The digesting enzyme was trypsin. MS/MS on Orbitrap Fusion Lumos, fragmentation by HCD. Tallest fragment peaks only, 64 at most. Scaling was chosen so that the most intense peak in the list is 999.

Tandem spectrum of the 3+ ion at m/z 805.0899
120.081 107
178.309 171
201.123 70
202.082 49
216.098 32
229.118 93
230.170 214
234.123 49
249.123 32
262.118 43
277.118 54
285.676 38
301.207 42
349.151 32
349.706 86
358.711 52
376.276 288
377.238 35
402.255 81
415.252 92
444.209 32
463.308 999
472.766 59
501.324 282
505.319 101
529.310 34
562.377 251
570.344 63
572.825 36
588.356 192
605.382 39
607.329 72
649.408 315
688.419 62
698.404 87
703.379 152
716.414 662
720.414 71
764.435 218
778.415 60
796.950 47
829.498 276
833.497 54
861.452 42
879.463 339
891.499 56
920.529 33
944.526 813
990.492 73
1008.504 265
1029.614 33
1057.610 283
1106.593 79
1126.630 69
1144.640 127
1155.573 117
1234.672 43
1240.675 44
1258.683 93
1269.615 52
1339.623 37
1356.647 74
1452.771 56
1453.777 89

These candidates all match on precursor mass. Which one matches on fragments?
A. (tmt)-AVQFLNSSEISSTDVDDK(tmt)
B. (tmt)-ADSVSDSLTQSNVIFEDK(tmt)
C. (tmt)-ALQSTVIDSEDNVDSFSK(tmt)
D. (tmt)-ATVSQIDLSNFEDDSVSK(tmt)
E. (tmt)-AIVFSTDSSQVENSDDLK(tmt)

Option D: (tmt)-ATVSQIDLSNFEDDSVSK(tmt).

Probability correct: 99%
Annotated peaks: 120.08 -> imm F | 201.12 -> internal TV | 202.08 -> internal SN | 216.10 -> internal SQ | 229.12 -> internal ID | 230.17 -> cleaved tag | 234.12 -> internal NF-28 | 249.12 -> internal FE-28 | 262.12 -> internal NF | 277.12 -> internal FE | 301.21 -> b1 | 349.15 -> internal SNF | 376.28 -> y1 | 402.26 -> b2 | 444.21 -> internal SQID | 463.31 -> y2 | 501.32 -> b3 | 562.38 -> y3 | 570.34 -> b4-18 | 588.36 -> b4 | 649.41 -> y4 | 688.42 -> a5 | 698.40 -> b5-18 | 716.41 -> b5 | 764.44 -> y5 | 829.50 -> b6 | 861.45 -> y6-18 | 879.46 -> y6 | 944.53 -> b7 | 990.49 -> y7-18 | 1008.50 -> y7 | 1029.61 -> a8 | 1057.61 -> b8 | 1126.63 -> b9-18 | 1144.64 -> b9 | 1155.57 -> y8 | 1240.68 -> b10-18 | 1258.68 -> b10 | 1269.62 -> y9 | 1339.62 -> y10-17 | 1356.65 -> y10
Apparently also in the isolation window: (tmt)-FTELLSADEK(tmt) (2+), giving 505.32 -> y2 | 607.33 -> b3 | 720.41 -> b4 | 778.42 -> y5 | 833.50 -> b5 | 891.50 -> y6 | 920.53 -> b6 | 1106.59 -> b8 | 1234.67 -> y9